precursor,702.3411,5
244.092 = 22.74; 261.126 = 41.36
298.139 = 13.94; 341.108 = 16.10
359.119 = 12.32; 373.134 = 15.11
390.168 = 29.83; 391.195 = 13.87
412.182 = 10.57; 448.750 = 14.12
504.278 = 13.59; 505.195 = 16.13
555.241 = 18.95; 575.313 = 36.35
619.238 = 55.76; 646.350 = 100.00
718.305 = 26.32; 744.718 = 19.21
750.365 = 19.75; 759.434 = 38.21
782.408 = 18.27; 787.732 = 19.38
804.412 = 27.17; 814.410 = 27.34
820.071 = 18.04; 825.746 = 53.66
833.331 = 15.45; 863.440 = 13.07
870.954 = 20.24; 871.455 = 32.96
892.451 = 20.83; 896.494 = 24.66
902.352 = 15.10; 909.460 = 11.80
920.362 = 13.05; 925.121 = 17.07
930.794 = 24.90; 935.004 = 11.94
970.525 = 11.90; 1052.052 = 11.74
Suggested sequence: M(ox)LEDNVDSLNEEYAKLKAQEQM(ox)HLAALSER
Match confidence: almost certain, 99%
Modified residues: oxidation on M1 and oxidation on M22 | Mass error: +1.0 ppm | Matched intensity: 90% | From protein: Kinesin heavy chain (P21613) | Position in protein: 656-685 | Measured neutral mass: 3506.669 Da | Order not shown by the fragments: M1-L2, A18-M22, S28-R30
Ions assigned: 391.195: y3, 504.278: y4, 575.313: y5, 646.350: y6, 759.434: y7, 896.494: y8, 448.750: y8++, 750.365: y13++, 814.410: y14++, 870.954: y15++, 935.004: y16++, 970.525: y17++, 1052.052: y18++, 744.718: y19+++, 787.732: y20+++, 825.746: y21+++, 863.440: y22+++, 892.451: y23+++, 930.794: y24+++, 261.126: b2, 390.168: b3, 505.195: b4, 619.238: b5, 718.305: b6, 833.331: b7, 920.362: b8, 782.408: y14-CH4SO++, 555.241: b5-CH4SO, 902.352: b8-H2O, 244.092: int(NE), 341.108: int(EDN-H2O), 359.119: int(EDN), 373.134: int(NEE), 871.455: y15++ 13C

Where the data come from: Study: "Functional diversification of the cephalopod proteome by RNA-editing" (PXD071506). Organisms in this study: Homo sapiens and Doryteuthis pealeii. Peptides were produced with trypsin as the protease. Peptides were fragmented with HCD and the spectra were recorded on Orbitrap Exploris 480.